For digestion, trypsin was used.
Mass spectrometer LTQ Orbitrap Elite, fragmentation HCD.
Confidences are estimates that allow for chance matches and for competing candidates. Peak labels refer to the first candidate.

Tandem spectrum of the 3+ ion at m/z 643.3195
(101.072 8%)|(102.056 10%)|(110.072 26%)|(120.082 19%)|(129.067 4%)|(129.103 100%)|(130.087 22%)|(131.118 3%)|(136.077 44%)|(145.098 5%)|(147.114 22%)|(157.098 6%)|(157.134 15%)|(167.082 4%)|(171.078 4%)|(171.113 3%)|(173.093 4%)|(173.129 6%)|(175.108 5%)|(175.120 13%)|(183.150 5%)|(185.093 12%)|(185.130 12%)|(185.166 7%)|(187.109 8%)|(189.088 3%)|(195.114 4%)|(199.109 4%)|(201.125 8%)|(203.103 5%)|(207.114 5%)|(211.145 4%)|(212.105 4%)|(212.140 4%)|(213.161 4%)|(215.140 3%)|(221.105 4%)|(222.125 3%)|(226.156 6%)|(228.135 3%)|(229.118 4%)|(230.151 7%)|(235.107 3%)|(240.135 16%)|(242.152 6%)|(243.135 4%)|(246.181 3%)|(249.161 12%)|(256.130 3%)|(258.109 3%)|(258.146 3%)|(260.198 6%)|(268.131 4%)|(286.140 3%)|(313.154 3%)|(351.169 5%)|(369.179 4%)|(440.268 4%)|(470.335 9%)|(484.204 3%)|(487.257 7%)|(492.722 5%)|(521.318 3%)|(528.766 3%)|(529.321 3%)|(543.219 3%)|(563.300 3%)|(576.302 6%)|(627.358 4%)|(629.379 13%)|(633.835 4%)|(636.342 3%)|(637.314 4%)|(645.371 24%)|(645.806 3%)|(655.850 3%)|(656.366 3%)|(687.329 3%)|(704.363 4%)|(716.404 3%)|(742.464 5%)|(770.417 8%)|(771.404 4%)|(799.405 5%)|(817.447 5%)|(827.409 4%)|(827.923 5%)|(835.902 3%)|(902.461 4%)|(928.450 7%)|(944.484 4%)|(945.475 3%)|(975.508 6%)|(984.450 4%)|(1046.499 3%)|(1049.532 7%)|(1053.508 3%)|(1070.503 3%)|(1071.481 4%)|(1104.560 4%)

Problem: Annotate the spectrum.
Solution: 147.114 = y1+ +K, 246.181 = y2+ +V, 521.318 = y4+ +QF, 636.342 = y5+ +D, 799.405 = y6+ +Y, 928.450 = y7+ +E, 528.766 = y8++ +K, 835.902 = y13++, 258.146 = b2+ +EK, 129.103 = y1-H2O+, 130.087 = y1-NH3+, 240.135 = b2-H2O+, 369.179 = b3-H2O+, 185.093 = b3-H2O++, 484.204 = b4-H2O+, 102.056 = a1+, 230.151 = a2+, 637.314 = prec-H2O+++, 101.072 = Q immonium, 120.082 = F immonium, 136.077 = Y immonium

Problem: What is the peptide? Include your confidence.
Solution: EKEDLEQKEYDQFVK, probability 0.99